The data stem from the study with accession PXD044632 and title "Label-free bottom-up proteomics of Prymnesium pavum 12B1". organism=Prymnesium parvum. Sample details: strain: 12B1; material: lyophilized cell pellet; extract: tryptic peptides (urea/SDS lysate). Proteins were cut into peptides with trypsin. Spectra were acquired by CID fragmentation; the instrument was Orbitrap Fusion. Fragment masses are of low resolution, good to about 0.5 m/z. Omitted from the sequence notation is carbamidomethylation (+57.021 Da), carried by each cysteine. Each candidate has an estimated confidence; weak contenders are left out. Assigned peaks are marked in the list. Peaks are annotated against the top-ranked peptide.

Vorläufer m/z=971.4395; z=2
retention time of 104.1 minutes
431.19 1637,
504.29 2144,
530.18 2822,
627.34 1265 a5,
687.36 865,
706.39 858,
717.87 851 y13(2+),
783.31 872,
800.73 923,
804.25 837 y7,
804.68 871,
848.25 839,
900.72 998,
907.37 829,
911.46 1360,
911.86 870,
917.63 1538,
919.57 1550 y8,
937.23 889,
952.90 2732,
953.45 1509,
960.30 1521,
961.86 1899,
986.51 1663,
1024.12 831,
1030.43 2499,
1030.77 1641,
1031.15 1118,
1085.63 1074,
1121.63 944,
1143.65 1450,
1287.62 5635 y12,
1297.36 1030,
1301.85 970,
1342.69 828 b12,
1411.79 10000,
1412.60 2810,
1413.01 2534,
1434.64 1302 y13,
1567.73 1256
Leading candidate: ACFEFPDGVDFGTQPVR, 0.90
Modified residues: only the fixed ones
Monoisotopic mass: 1940.8727 Da
Precursor mass error: -4.2 ppm
Share of listed intensity explained: 18%
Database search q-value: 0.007
Protein: EF-hand domain-containing protein (AB1Y20_012509, A0AB34II28)
Location: 192-208
Measured neutral mass: 1940.864 Da